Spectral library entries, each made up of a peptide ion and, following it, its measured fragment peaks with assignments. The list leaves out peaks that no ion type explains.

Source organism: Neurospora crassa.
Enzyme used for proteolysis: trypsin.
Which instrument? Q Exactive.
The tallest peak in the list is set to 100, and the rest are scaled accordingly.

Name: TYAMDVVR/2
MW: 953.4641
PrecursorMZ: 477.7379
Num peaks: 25
112.087 1 imm R-NH3
136.076 30 imm Y
158.093 1 y1-NH3
175.092 1 AM-CO internal
175.119 25 y1
187.108 1 DV-CO internal
203.086 4 AM internal
207.113 4 YA-CO internal
215.104 2 DV internal
235.108 2 YA internal
237.124 100 a2
247.076 1 MD internal
257.161 6 y2-NH3
265.119 17 b2
274.187 3 y2
318.113 13 AMD internal
336.156 4 b3
346.144 2 MDV internal
356.231 1 y3-NH3
373.257 30 y3
417.182 6 AMDV internal
488.285 11 y4
619.325 17 y5
673.336 2 y6-NH3
690.361 66 y6
How sure: 99%

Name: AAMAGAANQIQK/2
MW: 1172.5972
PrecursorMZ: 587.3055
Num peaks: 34
101.072 10 imm Q
104.054 100 imm M
115.087 19 a2
129.066 5 AG internal
129.103 36 y1-H2O
130.087 13 y1-NH3
143.082 19 b2
147.113 15 y1
158.093 3 AN-CO internal
175.091 22 AM-CO internal
186.088 4 AN internal
200.104 12 AGA internal
203.085 20 AM internal
242.151 4 QI internal
243.109 9 NQ internal
257.161 8 y2-H2O
258.145 21 y2-NH3
260.107 8 MAG internal
271.140 8 AGAA internal
274.123 33 b3
275.172 14 y2
314.148 16 ANQ internal
331.143 3 AMAG internal
345.156 3 b4
385.184 9 AANQ internal
388.257 22 y3
516.315 4 y4
613.335 8 y5-NH3
630.359 12 y5
701.398 21 y6
772.430 9 y7
812.421 3 y8-NH3
829.453 42 y8
900.492 33 y9
How sure: 99%

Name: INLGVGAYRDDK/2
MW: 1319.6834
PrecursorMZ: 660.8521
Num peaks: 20
112.088 4 imm R-NH3
129.103 46 y1-H2O
130.087 12 y1-NH3
136.076 28 imm Y
143.118 4 LG-CO internal
147.114 21 y1
171.113 8 LG internal
200.140 30 a2
211.108 21 b2-NH3
228.135 100 b2
262.141 10 y2
285.156 19 NLG internal
381.213 7 b4-NH3
384.226 4 NLGV internal
412.700 4 y7 2+
490.741 7 y9 2+
824.392 63 y7
923.461 17 y8
980.483 57 y9
1093.568 26 y10
How sure: 99%

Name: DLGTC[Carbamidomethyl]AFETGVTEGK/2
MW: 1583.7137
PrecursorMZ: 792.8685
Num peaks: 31
120.081 23 imm F
129.103 41 y1-H2O
130.087 9 y1-NH3
131.082 7 GT-CO internal
133.044 15 imm C(cam)
141.066 6 GT-H2O internal
147.113 17 y1
159.077 12 GT internal
186.125 9 y2-H2O
201.124 100 a2
204.081 7 C[Carbamidomethyl]A-CO internal
204.135 43 y2
229.119 45 b2
232.076 15 C[Carbamidomethyl]A internal
286.140 21 b3
301.096 13 GTC[Carbamidomethyl]-H2O internal
315.167 16 y3-H2O
319.110 10 GTC[Carbamidomethyl] internal
333.179 15 y3
369.177 21 b4-H2O
379.145 10 C[Carbamidomethyl]AF internal
387.190 16 b4
434.226 47 y4
533.298 8 y5
590.316 27 y6
691.363 33 y7
802.398 10 y8-H2O
820.405 26 y8
967.478 33 y9
1038.514 19 y10
1198.545 10 y11
How sure: 99%

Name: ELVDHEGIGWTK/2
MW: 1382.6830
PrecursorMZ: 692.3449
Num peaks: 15
102.055 24 a1
110.072 53 imm H
129.103 95 y1-H2O
130.087 32 y1-NH3
147.113 65 y1
159.092 28 imm W
215.139 100 a2
225.124 9 b2-H2O
228.135 21 GIG internal
243.134 77 b2
248.161 29 y2
491.260 16 y4
661.362 16 y6
932.448 8 b9-H2O
1042.502 8 y9
How sure: 99%